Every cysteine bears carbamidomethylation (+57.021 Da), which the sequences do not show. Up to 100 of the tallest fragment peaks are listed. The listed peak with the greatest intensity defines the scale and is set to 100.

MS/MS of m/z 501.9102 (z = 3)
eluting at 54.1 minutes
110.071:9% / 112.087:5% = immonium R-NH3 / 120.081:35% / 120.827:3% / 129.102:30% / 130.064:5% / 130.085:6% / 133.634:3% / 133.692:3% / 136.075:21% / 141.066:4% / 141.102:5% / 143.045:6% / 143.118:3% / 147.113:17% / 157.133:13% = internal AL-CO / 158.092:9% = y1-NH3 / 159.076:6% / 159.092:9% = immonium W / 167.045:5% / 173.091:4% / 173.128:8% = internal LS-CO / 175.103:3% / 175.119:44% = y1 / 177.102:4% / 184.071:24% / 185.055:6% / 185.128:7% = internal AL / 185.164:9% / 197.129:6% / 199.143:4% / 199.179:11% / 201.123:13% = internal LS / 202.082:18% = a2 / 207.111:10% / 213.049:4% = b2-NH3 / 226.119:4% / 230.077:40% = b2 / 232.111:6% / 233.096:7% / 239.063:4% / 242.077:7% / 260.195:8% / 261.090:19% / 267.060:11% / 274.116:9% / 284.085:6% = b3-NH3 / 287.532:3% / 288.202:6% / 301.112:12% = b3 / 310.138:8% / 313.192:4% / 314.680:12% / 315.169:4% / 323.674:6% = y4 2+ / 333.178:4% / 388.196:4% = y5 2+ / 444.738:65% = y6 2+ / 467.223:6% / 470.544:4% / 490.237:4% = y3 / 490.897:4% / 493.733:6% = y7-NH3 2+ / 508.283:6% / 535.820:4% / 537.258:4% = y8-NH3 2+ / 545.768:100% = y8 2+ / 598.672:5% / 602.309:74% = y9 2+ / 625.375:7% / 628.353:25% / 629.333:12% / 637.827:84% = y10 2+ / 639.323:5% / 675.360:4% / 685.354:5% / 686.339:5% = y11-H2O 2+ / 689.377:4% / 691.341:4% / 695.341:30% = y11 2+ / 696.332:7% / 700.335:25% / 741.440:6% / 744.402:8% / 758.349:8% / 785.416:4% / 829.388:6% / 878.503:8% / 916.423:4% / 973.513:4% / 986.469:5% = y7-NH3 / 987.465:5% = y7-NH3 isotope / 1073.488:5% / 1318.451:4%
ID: NDALSDLERWER - 99%
Modifications: none | Theoretical neutral mass: 1502.7114 Da | Precursor error: -1.7 ppm | Intensity explained: 52% | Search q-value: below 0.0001 | Protein: Arf-GAP with GTPase, ANK repeat and PH domain-containing protein 1 (Agap1, E9Q3K3) | Taxon: Mus musculus | Measured neutral mass: 1502.709 Da | Residues the ladder does not order: S5-D6, W10-E11

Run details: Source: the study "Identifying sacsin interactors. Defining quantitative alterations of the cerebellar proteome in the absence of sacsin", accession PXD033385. The study's record names Homo sapiens and Mus musculus. Sample details: strain: C57BL/6; material: cerebellum; genotype: Sacs knockout; extract: whole tissue lysate (8 M urea); method: Orbitrap Exploris 480. The proteins were cleaved with trypsin. Fragmentation type: HCD.